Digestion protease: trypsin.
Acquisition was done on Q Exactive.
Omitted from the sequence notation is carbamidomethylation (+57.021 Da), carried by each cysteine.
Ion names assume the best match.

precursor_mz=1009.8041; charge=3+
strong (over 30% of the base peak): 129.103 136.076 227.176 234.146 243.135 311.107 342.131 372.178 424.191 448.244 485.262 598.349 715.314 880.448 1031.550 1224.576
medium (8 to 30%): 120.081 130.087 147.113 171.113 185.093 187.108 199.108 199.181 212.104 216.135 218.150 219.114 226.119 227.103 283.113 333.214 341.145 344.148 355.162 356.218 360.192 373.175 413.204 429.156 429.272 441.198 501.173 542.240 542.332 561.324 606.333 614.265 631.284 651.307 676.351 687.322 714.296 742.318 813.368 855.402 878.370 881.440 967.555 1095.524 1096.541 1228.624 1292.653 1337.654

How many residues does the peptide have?
A total of 27 residues.

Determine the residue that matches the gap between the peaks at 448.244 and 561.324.
Spacing 113.080 -> leucine or isoleucine (L/I), residue mass 113.084.

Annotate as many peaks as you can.
147.113 = y1 +K, 234.146 = y2 +S, 333.214 = y3 +V, 448.244 = y4 +D, 561.324 = y5 +L, 676.351 = y6 +D, 880.448 = y8 +GF, 1095.524 = y10 +NT, 1224.576 = y11 +E, 1337.654 = y12 +L, 311.107 = b2 +M[+15.9949]Y, 424.191 = b3 +L, 715.314 = b6 +AGY, 878.370 = b7 +Y, 129.103 = y1-H2O, 130.087 = y1-NH3, 216.135 = y2-H2O, 360.192 = b3-CH4SO, 283.113 = a2, 687.322 = a6, 342.131 = internal-PED, 344.148 = internal-EDV, 373.175 = internal-PTSS, 441.198 = internal-PEDV, 120.081 = immonium F, 136.076 = immonium Y

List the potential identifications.
M[+15.9949]YLAGYYPTSSPEDVLENTGFDLDVSK
Confidence: 0.99

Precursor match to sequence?
Referenced to the computed m/z of 1009.7987, the error is +5.3 ppm.

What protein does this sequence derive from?
Glutaconate CoA-transferase subunit B (HMPREF9195_01432, A0AA87TER8, Treponema medium), residues 207 to 233.

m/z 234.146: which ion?
m/z 234.146 represents y2, namely the last 2 residues (SK), charge 1+.

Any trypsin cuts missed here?
Zero missed sites.